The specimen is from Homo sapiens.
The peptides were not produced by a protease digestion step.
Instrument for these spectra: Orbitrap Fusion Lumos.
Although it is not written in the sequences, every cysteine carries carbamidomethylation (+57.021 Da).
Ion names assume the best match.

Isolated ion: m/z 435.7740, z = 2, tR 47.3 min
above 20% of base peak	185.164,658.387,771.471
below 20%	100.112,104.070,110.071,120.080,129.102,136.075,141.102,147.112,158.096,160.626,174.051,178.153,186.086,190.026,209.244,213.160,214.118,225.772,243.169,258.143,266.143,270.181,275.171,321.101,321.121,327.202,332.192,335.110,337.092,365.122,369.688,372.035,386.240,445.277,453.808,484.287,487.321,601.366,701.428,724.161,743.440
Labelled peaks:
658.387 → y7
185.164 → a2
771.471 → y8
129.102 → y1-18
213.160 → b2
332.192 → y3
601.366 → y6
445.277 → y4
327.202 → b4
214.118 → int GGV
275.171 → y2
147.112 → y1
386.240 → y8^2
270.181 → b3
258.143 → y2-17
186.086 → int GQ
Top hit: VLGGVLGQK [very strong]
Calculated mass: 869.5335 Da
Mass error: -0.0 ppm
Matched intensity: 76%
Bonds covered: 8 of 8
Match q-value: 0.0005
Protein match: Adenylate cyclase type 3 (ADCY3, O60266)
Position in protein: 420-428
Species: Homo sapiens
Observed mass: 869.533 Da
Residues whose order the peaks leave open: none